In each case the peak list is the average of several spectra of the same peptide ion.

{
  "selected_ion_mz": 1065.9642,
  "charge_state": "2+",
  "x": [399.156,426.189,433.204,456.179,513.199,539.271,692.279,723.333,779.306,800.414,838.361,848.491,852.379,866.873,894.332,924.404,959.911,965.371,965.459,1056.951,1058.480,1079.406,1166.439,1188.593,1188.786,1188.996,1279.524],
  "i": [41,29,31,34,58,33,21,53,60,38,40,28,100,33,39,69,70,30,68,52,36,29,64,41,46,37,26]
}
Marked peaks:
  399.156 b3
  456.179 b4
  513.199 b5
  692.279 y6
  723.333 b7
  779.306 y7
  838.361 y16^2
  852.379 b8
  866.873 y17^2
  894.332 y8
  959.911 y18^2
  965.371 y9
  965.459 b9
  1056.951 p-18^2
  1079.406 y10
  1166.439 y11
  1279.524 y12
Candidates, best first:
1. DPWGGPLEISNADSATDDDR: 0.99
PTMs: none
Formula: C88H131N25O37
Monoisotopic mass: 2129.9138 Da
Share of listed intensity explained: 68%
Cleavages seen: 12 of 19
Stretches of unproven order: D1-P2, P6-L7, A15-R20

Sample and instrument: Species: Zea mays. The experiment used CID for fragmentation.